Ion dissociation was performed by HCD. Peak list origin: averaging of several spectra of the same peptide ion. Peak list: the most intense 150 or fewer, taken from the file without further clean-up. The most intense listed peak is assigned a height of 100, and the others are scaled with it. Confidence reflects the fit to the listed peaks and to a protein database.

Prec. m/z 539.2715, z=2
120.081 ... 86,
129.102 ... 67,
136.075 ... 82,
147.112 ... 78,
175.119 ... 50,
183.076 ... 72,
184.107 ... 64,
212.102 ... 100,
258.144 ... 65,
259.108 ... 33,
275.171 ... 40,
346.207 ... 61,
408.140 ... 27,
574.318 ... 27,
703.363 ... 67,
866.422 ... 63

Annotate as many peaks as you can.
mz,ion
147.112,y1
129.102,y1-H2O
703.363,y6
258.144,y2-NH3
346.207,y3
275.171,y2
574.318,y5

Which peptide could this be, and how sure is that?
RM[+15.9949]AEVEAQK - confident, 99%

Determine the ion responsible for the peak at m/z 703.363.
m/z 703.363: y6, the last 6 residues (EVEAQK), charge 1+.

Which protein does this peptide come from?
Targeting protein for Xklp2 (TPX2, Q9ULW0), residues 677 to 685.

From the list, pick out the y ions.
y1, y2, y3, y5 and y6.